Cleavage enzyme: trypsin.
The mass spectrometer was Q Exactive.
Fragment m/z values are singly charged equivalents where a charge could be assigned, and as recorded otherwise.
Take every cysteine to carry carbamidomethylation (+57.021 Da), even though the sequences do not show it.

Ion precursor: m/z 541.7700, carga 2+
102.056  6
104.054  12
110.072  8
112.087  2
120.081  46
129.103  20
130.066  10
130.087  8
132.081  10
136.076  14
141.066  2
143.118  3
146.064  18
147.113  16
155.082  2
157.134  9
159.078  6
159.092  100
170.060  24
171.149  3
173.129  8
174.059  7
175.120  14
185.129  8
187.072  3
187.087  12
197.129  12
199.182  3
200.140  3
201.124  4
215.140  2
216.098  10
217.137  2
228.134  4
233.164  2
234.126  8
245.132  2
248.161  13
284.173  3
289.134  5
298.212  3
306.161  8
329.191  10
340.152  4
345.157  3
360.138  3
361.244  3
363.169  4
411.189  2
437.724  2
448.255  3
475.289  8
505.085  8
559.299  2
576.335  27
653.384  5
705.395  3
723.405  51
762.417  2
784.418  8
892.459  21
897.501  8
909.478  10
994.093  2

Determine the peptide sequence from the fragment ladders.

The precursor, m/z 541.7700 with charge state 2+, has neutral mass 1081.525 Da.

y ladder (C-terminus first), start = water + proton (19.018):
y1 147.113: +128.095 = K
y2 248.161: +101.048 = T
y3 361.244: +113.083 = L/I
y4 475.289: +114.045 = N
y5 576.335: +101.046 = T
y6 723.405: +147.070 = F
y7 909.478: +186.073 = W
Remainder from the last y ion to MH+: 173.05 = M with the terminal +42.01

The b series is read from the N-terminus and starts from a proton (1.007):
b1 174.059: +173.052 = M with the terminal +42.01
b2 360.138: +186.079 = W

The matched peptide is (+42.01)-MWFTNITK, calculated mass 1081.527 Da. Note that the steps do not separate L from I.

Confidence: almost certain, 99%
Matched peaks:
- 159.09: imm(W)
- 723.41: y6
- 120.08: imm(F)
- 576.34: y5
- 892.46: y7-NH3
- 129.10: y1-H2O
- 146.06: a1
- 147.11: y1
- 248.16: y2
- 104.05: imm(M)
- 197.13: int(IT-H2O)
- 216.10: int(TN)
- 909.48: y7
- 130.09: y1-NH3
- 475.29: y4
- 174.06: b1
- 363.17: int(FTN)
- 228.13: int(NI)
- 705.40: y6-H2O
- 345.16: int(FTN-H2O)
- 360.14: b2
- 361.24: y3
- 200.14: int(NI-CO)
- 215.14: int(IT)